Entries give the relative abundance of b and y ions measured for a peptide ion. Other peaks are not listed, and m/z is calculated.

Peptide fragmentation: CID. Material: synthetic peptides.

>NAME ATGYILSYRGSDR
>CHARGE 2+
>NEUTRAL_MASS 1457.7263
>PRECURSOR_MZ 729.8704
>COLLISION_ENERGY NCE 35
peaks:
	Masse 230.11 Int. 6 "b_3"
	Masse 290.15 Int. 14 "y_2"
	Masse 377.18 Int. 38 "y_3"
	Masse 377.19 Int. 38 "y_6(2+)"
	Masse 393.18 Int. 97 "b_4"
	Masse 434.20 Int. 227 "y_4"
	Masse 477.24 Int. 53 "y_8(2+)"
	Masse 506.26 Int. 69 "b_5"
	Masse 513.27 Int. 31 "b_9(2+)"
	Masse 533.79 Int. 29 "y_9(2+)"
	Masse 541.79 Int. 25 "b_10(2+)"
	Masse 585.30 Int. 8 "b_11(2+)"
	Masse 590.30 Int. 19 "y_5"
	Masse 615.32 Int. 34 "y_10(2+)"
	Masse 619.34 Int. 19 "b_6"
	Masse 643.83 Int. 123 "y_11(2+)"
	Masse 694.35 Int. 135 "y_12(2+)"
	Masse 706.38 Int. 111 "b_7"
	Masse 753.36 Int. 9 "y_6"
	Masse 840.40 Int. 27 "y_7"
	Masse 869.44 Int. 7 "b_8"
	Masse 953.48 Int. 32 "y_8"
	Masse 1025.54 Int. 128 "b_9"
	Masse 1066.56 Int. 9 "y_9"
	Masse 1082.56 Int. 18 "b_10"
	Masse 1169.59 Int. 34 "b_11"
	Masse 1229.63 Int. 6 "y_10"
	Masse 1284.62 Int. 1000 "b_12"
	Masse 1286.65 Int. 40 "y_11"
END

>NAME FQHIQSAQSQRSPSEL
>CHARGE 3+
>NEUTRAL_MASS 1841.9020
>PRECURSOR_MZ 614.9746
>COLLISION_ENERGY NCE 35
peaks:
	Masse 207.10 Int. 1 "b_3(2+)"
	Masse 261.14 Int. 15 "y_2"
	Masse 276.13 Int. 6 "b_2"
	Masse 327.67 Int. 7 "b_5(2+)"
	Masse 348.18 Int. 8 "y_3"
	Masse 371.19 Int. 4 "b_6(2+)"
	Masse 406.71 Int. 43 "b_7(2+)"
	Masse 408.71 Int. 8 "y_7(2+)"
	Masse 413.19 Int. 8 "b_3"
	Masse 445.23 Int. 99 "y_4"
	Masse 452.23 Int. 40 "y_8(2+)"
	Masse 470.74 Int. 71 "b_8(2+)"
	Masse 514.25 Int. 40 "b_9(2+)"
	Masse 516.26 Int. 66 "y_9(2+)"
	Masse 526.28 Int. 18 "b_4"
	Masse 532.26 Int. 74 "y_5"
	Masse 551.78 Int. 24 "y_10(2+)"
	Masse 578.28 Int. 67 "b_10(2+)"
	Masse 595.29 Int. 17 "y_11(2+)"
	Masse 654.34 Int. 35 "b_5"
	Masse 656.33 Int. 226 "b_11(2+)"
	Masse 659.32 Int. 17 "y_12(2+)"
	Masse 688.36 Int. 51 "y_6"
	Masse 699.85 Int. 341 "b_12(2+)"
	Masse 715.87 Int. 8 "y_13(2+)"
	Masse 741.37 Int. 12 "b_6"
	Masse 748.37 Int. 44 "b_13(2+)"
	Masse 784.39 Int. 40 "y_14(2+)"
	Masse 791.89 Int. 248 "b_14(2+)"
	Masse 812.40 Int. 49 "b_7"
	Masse 816.42 Int. 45 "y_7"
	Masse 848.42 Int. 72 "y_15(2+)"
	Masse 856.41 Int. 1000 "b_15(2+)"
	Masse 903.45 Int. 85 "y_8"
	Masse 940.46 Int. 28 "b_8"
	Masse 1027.50 Int. 5 "b_9"
	Masse 1031.51 Int. 23 "y_9"
	Masse 1102.55 Int. 1 "y_10"
	Masse 1155.55 Int. 2 "b_10"
	Masse 1189.58 Int. 1 "y_11"
	Masse 1311.66 Int. 1 "b_11"
	Masse 1398.69 Int. 1 "b_12"
END

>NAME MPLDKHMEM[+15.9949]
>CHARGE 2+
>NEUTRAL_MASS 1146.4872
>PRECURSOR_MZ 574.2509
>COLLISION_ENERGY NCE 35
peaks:
	Masse 166.05 Int. 32 "y_1"
	Masse 229.10 Int. 27 "b_2"
	Masse 282.10 Int. 4 "y_4(2+)"
	Masse 293.16 Int. 1 "b_5(2+)"
	Masse 295.10 Int. 33 "y_2"
	Masse 342.18 Int. 125 "b_3"
	Masse 346.15 Int. 22 "y_5(2+)"
	Masse 403.66 Int. 18 "y_6(2+)"
	Masse 426.14 Int. 86 "y_3"
	Masse 427.21 Int. 32 "b_7(2+)"
	Masse 457.21 Int. 114 "b_4"
	Masse 460.20 Int. 206 "y_7(2+)"
	Masse 491.73 Int. 208 "b_8(2+)"
	Masse 508.73 Int. 1000 "y_8(2+)"
	Masse 563.20 Int. 118 "y_4"
	Masse 585.31 Int. 55 "b_5"
	Masse 691.29 Int. 124 "y_5"
	Masse 722.37 Int. 24 "b_6"
	Masse 806.32 Int. 183 "y_6"
	Masse 853.41 Int. 114 "b_7"
	Masse 919.40 Int. 187 "y_7"
	Masse 982.45 Int. 134 "b_8"
	Masse 1016.45 Int. 152 "y_8"
END

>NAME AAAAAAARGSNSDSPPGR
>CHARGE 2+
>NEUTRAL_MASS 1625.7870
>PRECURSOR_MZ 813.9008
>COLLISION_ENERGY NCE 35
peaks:
	Masse 232.14 Int. 1 "y_2"
	Masse 285.16 Int. 9 "b_4"
	Masse 329.19 Int. 11 "y_3"
	Masse 356.19 Int. 14 "b_5"
	Masse 356.20 Int. 14 "b_9(2+)"
	Masse 426.25 Int. 65 "y_4"
	Masse 427.23 Int. 18 "b_6"
	Masse 487.22 Int. 1 "y_10(2+)"
	Masse 498.27 Int. 7 "b_7"
	Masse 513.28 Int. 695 "y_5"
	Masse 565.27 Int. 2 "y_11(2+)"
	Masse 600.79 Int. 3 "y_12(2+)"
	Masse 601.28 Int. 3 "b_14(2+)"
	Masse 628.30 Int. 7 "y_6"
	Masse 636.31 Int. 6 "y_13(2+)"
	Masse 654.37 Int. 34 "b_8"
	Masse 671.83 Int. 4 "y_14(2+)"
	Masse 698.33 Int. 4 "b_16(2+)"
	Masse 707.35 Int. 5 "y_15(2+)"
	Masse 711.39 Int. 6 "b_9"
	Masse 715.34 Int. 9 "y_7"
	Masse 726.84 Int. 3 "b_17(2+)"
	Masse 742.86 Int. 4 "y_16(2+)"
	Masse 778.38 Int. 6 "y_17(2+)"
	Masse 829.38 Int. 7 "y_8"
	Masse 912.46 Int. 15 "b_11"
	Masse 916.41 Int. 11 "y_9"
	Masse 973.43 Int. 66 "y_10"
	Masse 999.50 Int. 10 "b_12"
	Masse 1114.52 Int. 1000 "b_13"
	Masse 1129.53 Int. 1 "y_11"
	Masse 1201.56 Int. 105 "b_14"
	Masse 1298.61 Int. 4 "b_15"
	Masse 1342.65 Int. 1 "y_14"
	Masse 1395.66 Int. 1 "b_16"
	Masse 1413.68 Int. 1 "y_15"
	Masse 1452.68 Int. 21 "b_17"
END

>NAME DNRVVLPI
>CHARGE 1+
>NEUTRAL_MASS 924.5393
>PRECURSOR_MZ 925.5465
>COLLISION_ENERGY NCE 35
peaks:
	Masse 342.24 Int. 5 "y_3"
	Masse 386.18 Int. 19 "b_3"
	Masse 441.31 Int. 4 "y_4"
	Masse 485.25 Int. 12 "b_4"
	Masse 540.38 Int. 1 "y_5"
	Masse 584.32 Int. 27 "b_5"
	Masse 696.48 Int. 21 "y_6"
	Masse 697.40 Int. 130 "b_6"
	Masse 794.45 Int. 82 "b_7"
	Masse 810.52 Int. 1000 "y_7"
END

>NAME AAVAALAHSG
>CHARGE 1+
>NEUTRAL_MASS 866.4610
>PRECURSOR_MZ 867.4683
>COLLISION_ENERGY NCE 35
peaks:
	Masse 300.13 Int. 95 "y_3"
	Masse 313.19 Int. 15 "b_4"
	Masse 371.17 Int. 108 "y_4"
	Masse 384.22 Int. 62 "b_5"
	Masse 484.25 Int. 66 "y_5"
	Masse 497.31 Int. 185 "b_6"
	Masse 555.29 Int. 80 "y_6"
	Masse 568.35 Int. 290 "b_7"
	Masse 626.33 Int. 87 "y_7"
	Masse 705.40 Int. 837 "b_8"
	Masse 725.39 Int. 46 "y_8"
	Masse 792.44 Int. 1000 "b_9"
	Masse 796.43 Int. 6 "y_9"
END

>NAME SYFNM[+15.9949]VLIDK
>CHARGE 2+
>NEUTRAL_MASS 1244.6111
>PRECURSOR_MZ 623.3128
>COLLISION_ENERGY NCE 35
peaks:
	Masse 251.10 Int. 257 "b_2"
	Masse 262.14 Int. 294 "y_2"
	Masse 294.19 Int. 5 "y_5(2+)"
	Masse 367.71 Int. 6 "y_6(2+)"
	Masse 375.22 Int. 298 "y_3"
	Masse 398.17 Int. 93 "b_3"
	Masse 424.73 Int. 13 "y_7(2+)"
	Masse 488.31 Int. 281 "y_4"
	Masse 498.27 Int. 1000 "y_8(2+)"
	Masse 512.21 Int. 24 "b_4"
	Masse 579.80 Int. 108 "y_9(2+)"
	Masse 587.38 Int. 199 "y_5"
	Masse 659.25 Int. 69 "b_5"
	Masse 734.41 Int. 138 "y_6"
	Masse 758.32 Int. 82 "b_6"
	Masse 848.45 Int. 446 "y_7"
	Masse 871.40 Int. 163 "b_7"
	Masse 984.49 Int. 231 "b_8"
	Masse 995.52 Int. 872 "y_8"
	Masse 1099.51 Int. 107 "b_9"
	Masse 1158.59 Int. 2 "y_9"
END

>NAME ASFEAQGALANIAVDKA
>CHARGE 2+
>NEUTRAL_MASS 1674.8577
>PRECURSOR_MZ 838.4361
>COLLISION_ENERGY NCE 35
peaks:
	Masse 306.14 Int. 10 "b_3"
	Masse 333.18 Int. 185 "y_3"
	Masse 401.23 Int. 3 "y_8(2+)"
	Masse 432.25 Int. 175 "y_4"
	Masse 435.19 Int. 85 "b_4"
	Masse 493.29 Int. 7 "y_10(2+)"
	Masse 503.28 Int. 373 "y_5"
	Masse 506.22 Int. 82 "b_5"
	Masse 616.37 Int. 228 "y_6"
	Masse 621.35 Int. 28 "y_13(2+)"
	Masse 634.28 Int. 203 "b_6"
	Masse 685.87 Int. 22 "y_14(2+)"
	Masse 691.30 Int. 72 "b_7"
	Masse 730.41 Int. 461 "y_7"
	Masse 759.40 Int. 182 "y_15(2+)"
	Masse 762.34 Int. 179 "b_8"
	Masse 793.91 Int. 192 "b_16(2+)"
	Masse 801.45 Int. 642 "y_8"
	Masse 875.43 Int. 232 "b_9"
	Masse 914.53 Int. 523 "y_9"
	Masse 946.46 Int. 220 "b_10"
	Masse 985.57 Int. 246 "y_10"
	Masse 1042.59 Int. 1000 "y_11"
	Masse 1060.51 Int. 98 "b_11"
	Masse 1170.65 Int. 391 "y_12"
	Masse 1173.59 Int. 376 "b_12"
	Masse 1241.68 Int. 311 "y_13"
	Masse 1244.63 Int. 250 "b_13"
	Masse 1343.70 Int. 345 "b_14"
	Masse 1370.73 Int. 64 "y_14"
	Masse 1458.72 Int. 165 "b_15"
	Masse 1517.80 Int. 4 "y_15"
	Masse 1604.83 Int. 1 "y_16"
END

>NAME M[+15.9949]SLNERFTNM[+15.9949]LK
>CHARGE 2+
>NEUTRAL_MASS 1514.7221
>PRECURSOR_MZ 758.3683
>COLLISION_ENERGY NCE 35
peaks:
	Masse 235.07 Int. 132 "b_2"
	Masse 260.20 Int. 211 "y_2"
	Masse 348.16 Int. 173 "b_3"
	Masse 374.18 Int. 7 "b_6(2+)"
	Masse 385.20 Int. 11 "y_6(2+)"
	Masse 407.23 Int. 211 "y_3"
	Masse 462.20 Int. 91 "b_4"
	Masse 463.25 Int. 62 "y_7(2+)"
	Masse 498.23 Int. 76 "b_8(2+)"
	Masse 521.28 Int. 305 "y_4"
	Masse 555.26 Int. 354 "b_9(2+)"
	Masse 584.79 Int. 163 "y_9(2+)"
	Masse 591.24 Int. 325 "b_5"
	Masse 622.32 Int. 253 "y_5"
	Masse 628.77 Int. 1000 "b_10(2+)"
	Masse 641.33 Int. 273 "y_10(2+)"
	Masse 684.85 Int. 317 "y_11(2+)"
	Masse 685.32 Int. 597 "b_11(2+)"
	Masse 747.35 Int. 258 "b_6"
	Masse 769.39 Int. 206 "y_6"
	Masse 894.41 Int. 241 "b_7"
	Masse 925.49 Int. 570 "y_7"
	Masse 995.46 Int. 479 "b_8"
	Masse 1054.54 Int. 121 "y_8"
	Masse 1109.50 Int. 465 "b_9"
	Masse 1168.58 Int. 218 "y_9"
	Masse 1256.54 Int. 360 "b_10"
	Masse 1281.66 Int. 49 "y_10"
	Masse 1368.69 Int. 63 "y_11"
	Masse 1369.62 Int. 820 "b_11"
END

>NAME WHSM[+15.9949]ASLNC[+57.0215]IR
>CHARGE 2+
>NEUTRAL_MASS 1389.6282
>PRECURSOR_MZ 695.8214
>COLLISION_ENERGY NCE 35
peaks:
	Masse 288.20 Int. 23 "y_2"
	Masse 315.13 Int. 12 "b_5(2+)"
	Masse 324.15 Int. 682 "b_2"
	Masse 338.18 Int. 4 "y_5(2+)"
	Masse 411.18 Int. 64 "b_3"
	Masse 415.19 Int. 28 "b_7(2+)"
	Masse 417.22 Int. 13 "y_7(2+)"
	Masse 448.23 Int. 92 "y_3"
	Masse 472.21 Int. 31 "b_8(2+)"
	Masse 534.25 Int. 21 "y_9(2+)"
	Masse 552.22 Int. 33 "b_9(2+)"
	Masse 558.21 Int. 103 "b_4"
	Masse 562.28 Int. 126 "y_4"
	Masse 602.78 Int. 388 "y_10(2+)"
	Masse 608.77 Int. 84 "b_10(2+)"
	Masse 629.25 Int. 128 "b_5"
	Masse 675.36 Int. 174 "y_5"
	Masse 716.28 Int. 65 "b_6"
	Masse 762.39 Int. 164 "y_6"
	Masse 829.37 Int. 69 "b_7"
	Masse 833.43 Int. 94 "y_7"
	Masse 943.41 Int. 42 "b_8"
	Masse 980.47 Int. 150 "y_8"
	Masse 1067.50 Int. 1000 "y_9"
	Masse 1103.44 Int. 40 "b_9"
	Masse 1204.56 Int. 8 "y_10"
	Masse 1216.52 Int. 66 "b_10"
END

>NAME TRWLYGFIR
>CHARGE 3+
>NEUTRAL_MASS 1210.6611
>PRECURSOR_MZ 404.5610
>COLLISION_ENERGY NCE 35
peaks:
	Masse 144.61 Int. 1 "y_2(2+)"
	Masse 175.12 Int. 27 "y_1"
	Masse 218.14 Int. 45 "y_3(2+)"
	Masse 222.62 Int. 6 "b_3(2+)"
	Masse 246.65 Int. 203 "y_4(2+)"
	Masse 258.16 Int. 24 "b_2"
	Masse 279.16 Int. 54 "b_4(2+)"
	Masse 288.20 Int. 196 "y_2"
	Masse 328.18 Int. 428 "y_5(2+)"
	Masse 360.70 Int. 699 "b_5(2+)"
	Masse 384.72 Int. 22 "y_6(2+)"
	Masse 389.21 Int. 174 "b_6(2+)"
	Masse 435.27 Int. 153 "y_3"
	Masse 444.24 Int. 34 "b_3"
	Masse 462.74 Int. 106 "b_7(2+)"
	Masse 477.76 Int. 34 "y_7(2+)"
	Masse 492.29 Int. 1000 "y_4"
	Masse 519.28 Int. 18 "b_8(2+)"
	Masse 555.81 Int. 6 "y_8(2+)"
	Masse 557.32 Int. 431 "b_4"
	Masse 655.36 Int. 171 "y_5"
	Masse 720.38 Int. 122 "b_5"
	Masse 768.44 Int. 1 "y_6"
	Masse 777.40 Int. 14 "b_6"
	Masse 924.47 Int. 1 "b_7"
END

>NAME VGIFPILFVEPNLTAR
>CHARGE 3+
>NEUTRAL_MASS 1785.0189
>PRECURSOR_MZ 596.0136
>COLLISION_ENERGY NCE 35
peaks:
	Masse 175.12 Int. 13 "y_1"
	Masse 230.65 Int. 2 "y_4(2+)"
	Masse 246.16 Int. 11 "y_2"
	Masse 270.18 Int. 106 "b_3"
	Masse 287.67 Int. 4 "y_5(2+)"
	Masse 336.20 Int. 501 "y_6(2+)"
	Masse 347.20 Int. 24 "y_3"
	Masse 400.72 Int. 86 "y_7(2+)"
	Masse 417.25 Int. 272 "b_4"
	Masse 450.25 Int. 104 "y_8(2+)"
	Masse 460.29 Int. 59 "y_4"
	Masse 523.79 Int. 437 "y_9(2+)"
	Masse 574.33 Int. 81 "y_5"
	Masse 580.33 Int. 133 "y_10(2+)"
	Masse 627.39 Int. 172 "b_6"
	Masse 636.87 Int. 17 "y_11(2+)"
	Masse 671.38 Int. 1000 "y_6"
	Masse 685.40 Int. 415 "y_12(2+)"
	Masse 740.47 Int. 712 "b_7"
	Masse 758.93 Int. 536 "y_13(2+)"
	Masse 800.43 Int. 306 "y_7"
	Masse 815.47 Int. 212 "y_14(2+)"
	Masse 843.98 Int. 145 "y_15(2+)"
	Masse 887.54 Int. 469 "b_8"
	Masse 899.49 Int. 83 "y_8"
	Masse 986.61 Int. 179 "b_9"
	Masse 1046.56 Int. 21 "y_9"
	Masse 1115.65 Int. 348 "b_10"
	Masse 1159.65 Int. 3 "y_10"
	Masse 1326.75 Int. 2 "b_12"
	Masse 1439.83 Int. 1 "b_13"
END

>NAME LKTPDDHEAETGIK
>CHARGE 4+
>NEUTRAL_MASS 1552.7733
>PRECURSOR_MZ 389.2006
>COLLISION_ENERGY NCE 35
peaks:
	Masse 121.60 Int. 2 "b_2(2+)"
	Masse 147.11 Int. 122 "y_1"
	Masse 159.11 Int. 32 "y_3(2+)"
	Masse 172.12 Int. 27 "b_3(2+)"
	Masse 209.64 Int. 136 "y_4(2+)"
	Masse 242.19 Int. 130 "b_2"
	Masse 260.20 Int. 74 "y_2"
	Masse 269.80 Int. 39 "b_7(3+)"
	Masse 274.16 Int. 50 "y_5(2+)"
	Masse 278.16 Int. 235 "b_5(2+)"
	Masse 295.49 Int. 14 "y_8(3+)"
	Masse 309.68 Int. 24 "y_6(2+)"
	Masse 312.82 Int. 159 "b_8(3+)"
	Masse 317.22 Int. 399 "y_3"
	Masse 335.67 Int. 15 "b_6(2+)"
	Masse 336.50 Int. 218 "b_9(3+)"
	Masse 343.23 Int. 76 "b_3"
	Masse 372.17 Int. 204 "y_10(3+)"
	Masse 374.20 Int. 168 "y_7(2+)"
	Masse 379.51 Int. 488 "b_10(3+)"
	Masse 404.20 Int. 150 "b_7(2+)"
	Masse 404.52 Int. 150 "y_11(3+)"
	Masse 413.19 Int. 81 "b_11(3+)"
	Masse 418.27 Int. 377 "y_4"
	Masse 438.21 Int. 122 "y_12(3+)"
	Masse 440.29 Int. 51 "b_4"
	Masse 442.73 Int. 124 "y_8(2+)"
	Masse 468.72 Int. 194 "b_8(2+)"
	Masse 469.90 Int. 202 "b_13(3+)"
	Masse 480.90 Int. 1000 "y_13(3+)"
	Masse 500.24 Int. 385 "y_9(2+)"
	Masse 504.24 Int. 216 "b_9(2+)"
	Masse 547.31 Int. 100 "y_5"
	Masse 555.31 Int. 116 "b_5"
	Masse 557.75 Int. 115 "y_10(2+)"
	Masse 568.76 Int. 663 "b_10(2+)"
	Masse 606.28 Int. 44 "y_11(2+)"
	Masse 618.35 Int. 36 "y_6"
	Masse 619.29 Int. 38 "b_11(2+)"
	Masse 647.80 Int. 171 "b_12(2+)"
	Masse 656.80 Int. 23 "y_12(2+)"
	Masse 670.34 Int. 7 "b_6"
	Masse 704.34 Int. 1 "b_13(2+)"
	Masse 747.39 Int. 6 "y_7"
END

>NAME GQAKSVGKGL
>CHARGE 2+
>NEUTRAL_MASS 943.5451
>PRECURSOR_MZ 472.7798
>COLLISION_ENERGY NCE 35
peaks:
	Masse 186.09 Int. 818 "b_2"
	Masse 189.12 Int. 252 "y_2"
	Masse 257.12 Int. 344 "b_3"
	Masse 286.16 Int. 12 "b_6(2+)"
	Masse 314.67 Int. 20 "b_7(2+)"
	Masse 317.22 Int. 169 "y_3"
	Masse 344.72 Int. 37 "y_7(2+)"
	Masse 374.24 Int. 411 "y_4"
	Masse 378.72 Int. 253 "b_8(2+)"
	Masse 380.24 Int. 473 "y_8(2+)"
	Masse 385.22 Int. 108 "b_4"
	Masse 407.23 Int. 556 "b_9(2+)"
	Masse 444.27 Int. 122 "y_9(2+)"
	Masse 473.31 Int. 2 "y_5"
	Masse 560.34 Int. 800 "y_6"
	Masse 571.32 Int. 1000 "b_6"
	Masse 628.34 Int. 368 "b_7"
	Masse 688.44 Int. 431 "y_7"
	Masse 756.44 Int. 627 "b_8"
	Masse 759.47 Int. 742 "y_8"
	Masse 813.46 Int. 21 "b_9"
END